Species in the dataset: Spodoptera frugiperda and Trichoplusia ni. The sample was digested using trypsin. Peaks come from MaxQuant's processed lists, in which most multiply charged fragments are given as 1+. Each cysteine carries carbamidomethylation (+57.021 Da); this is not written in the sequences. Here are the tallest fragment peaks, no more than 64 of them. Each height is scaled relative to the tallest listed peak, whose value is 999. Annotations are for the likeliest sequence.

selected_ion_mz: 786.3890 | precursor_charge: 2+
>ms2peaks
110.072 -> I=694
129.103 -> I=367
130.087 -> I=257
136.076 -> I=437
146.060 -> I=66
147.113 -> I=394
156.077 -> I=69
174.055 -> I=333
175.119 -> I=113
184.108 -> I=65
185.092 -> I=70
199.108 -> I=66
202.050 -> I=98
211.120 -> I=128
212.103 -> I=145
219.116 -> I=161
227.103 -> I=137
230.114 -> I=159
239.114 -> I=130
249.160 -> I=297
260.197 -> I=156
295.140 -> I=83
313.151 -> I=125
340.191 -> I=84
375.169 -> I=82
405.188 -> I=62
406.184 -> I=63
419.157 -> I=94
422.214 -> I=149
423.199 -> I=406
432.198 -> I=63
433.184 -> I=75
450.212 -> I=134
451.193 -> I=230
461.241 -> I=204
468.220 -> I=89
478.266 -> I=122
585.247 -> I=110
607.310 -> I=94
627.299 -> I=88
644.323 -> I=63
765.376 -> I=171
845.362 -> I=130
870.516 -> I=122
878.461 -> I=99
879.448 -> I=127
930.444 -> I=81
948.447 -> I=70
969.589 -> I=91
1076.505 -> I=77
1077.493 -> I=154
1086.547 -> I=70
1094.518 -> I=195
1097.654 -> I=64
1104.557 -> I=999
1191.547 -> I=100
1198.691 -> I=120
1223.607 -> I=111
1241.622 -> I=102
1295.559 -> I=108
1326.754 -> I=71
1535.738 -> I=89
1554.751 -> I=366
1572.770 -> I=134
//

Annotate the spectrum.
ion	m/z
y1	147.113
y2	260.197
y3	478.266
y4	607.310
y6	765.376
y7	878.461
y9	1104.557
y10	1241.622
b2	230.114
b4	468.220
b10	1094.518
y1-H2O	129.103
y1-NH3	130.087
y3-NH3	461.241
y9-H2O	1086.547
y10-H2O	1223.607
b2-H2O	212.103
b3-H2O	313.151
b4-H2O	450.212
b4-NH3	451.193
b9-NH3	948.447
b10-H2O	1076.505
b10-NH3	1077.493
b11-NH3	1295.559
internal PE-CO	199.108
internal TH-CO	211.120
internal PE	227.103
internal TH	239.114
internal AEW[Dioxidation]	419.157
internal PELSAE	627.299
immonium H	110.072

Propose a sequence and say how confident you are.
QTTHPELSAEW[Dioxidation]LK (90%)

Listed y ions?
y1, y2, y3, y4, y6, y7, y9 and y10.